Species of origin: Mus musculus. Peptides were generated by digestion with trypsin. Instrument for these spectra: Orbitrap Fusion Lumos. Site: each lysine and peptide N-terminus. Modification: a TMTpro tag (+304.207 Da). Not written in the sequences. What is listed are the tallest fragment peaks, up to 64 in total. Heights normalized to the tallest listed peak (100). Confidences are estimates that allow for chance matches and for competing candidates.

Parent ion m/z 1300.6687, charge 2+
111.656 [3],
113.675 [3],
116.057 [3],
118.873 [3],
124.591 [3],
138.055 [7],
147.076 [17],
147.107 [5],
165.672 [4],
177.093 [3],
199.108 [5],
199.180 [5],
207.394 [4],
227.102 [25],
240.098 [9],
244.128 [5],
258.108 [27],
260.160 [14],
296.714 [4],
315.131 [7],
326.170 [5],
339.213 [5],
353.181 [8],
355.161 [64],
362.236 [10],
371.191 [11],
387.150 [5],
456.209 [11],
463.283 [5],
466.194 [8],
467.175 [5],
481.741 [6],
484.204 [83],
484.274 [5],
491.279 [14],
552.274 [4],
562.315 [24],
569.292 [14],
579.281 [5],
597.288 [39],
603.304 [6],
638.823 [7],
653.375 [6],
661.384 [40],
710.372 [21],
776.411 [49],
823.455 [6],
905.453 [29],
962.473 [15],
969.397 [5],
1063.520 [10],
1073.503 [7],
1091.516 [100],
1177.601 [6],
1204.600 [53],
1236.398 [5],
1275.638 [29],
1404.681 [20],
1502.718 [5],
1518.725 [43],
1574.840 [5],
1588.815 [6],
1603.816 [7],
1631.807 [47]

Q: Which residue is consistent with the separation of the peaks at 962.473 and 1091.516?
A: The gap is 129.043, which matches glutamate (E), residue mass 129.043.

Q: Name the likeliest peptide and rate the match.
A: GEAVDEGEIAENLPEQEILIQ (prob. 99%)

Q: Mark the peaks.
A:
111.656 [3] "?",
113.675 [3] "?",
116.057 [3] "?",
118.873 [3] "?",
124.591 [3] "?",
138.055 [7] "?",
147.076 [17] "y1+",
147.107 [5] "?",
165.672 [4] "?",
177.093 [3] "?",
199.108 [5] "PE-CO internal",
199.180 [5] "?",
207.394 [4] "?",
227.102 [25] "PE internal",
240.098 [9] "EQ-H2O internal",
244.128 [5] "?",
258.108 [27] "EQ internal",
260.160 [14] "y2+",
296.714 [4] "?",
315.131 [7] "AEN internal",
326.170 [5] "?",
339.213 [5] "?",
353.181 [8] "QEI-H2O internal",
355.161 [64] "PEQ internal",
362.236 [10] "b1+",
371.191 [11] "QEI internal",
387.150 [5] "EQE internal",
456.209 [11] "?",
463.283 [5] "a2+",
466.194 [8] "?",
467.175 [5] "?",
481.741 [6] "?",
484.204 [83] "PEQE internal",
484.274 [5] "QEIL internal",
491.279 [14] "b2+",
552.274 [4] "?",
562.315 [24] "b3+",
569.292 [14] "?",
579.281 [5] "?",
597.288 [39] "PEQEI internal",
603.304 [6] "?",
638.823 [7] "?",
653.375 [6] "?",
661.384 [40] "b4+",
710.372 [21] "PEQEIL internal",
776.411 [49] "b5+",
823.455 [6] "?",
905.453 [29] "b6+",
962.473 [15] "b7+",
969.397 [5] "?",
1063.520 [10] "a8+",
1073.503 [7] "b8-H2O+",
1091.516 [100] "b8+",
1177.601 [6] "?",
1204.600 [53] "b9+",
1236.398 [5] "?",
1275.638 [29] "b10+",
1404.681 [20] "b11+",
1502.718 [5] "?",
1518.725 [43] "b12+",
1574.840 [5] "?",
1588.815 [6] "?",
1603.816 [7] "a13+",
1631.807 [47] "b13+"

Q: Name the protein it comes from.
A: Cytoplasmic dynein 1 heavy chain 1 (Dync1h1, Q9JHU4), residues 2117 to 2137.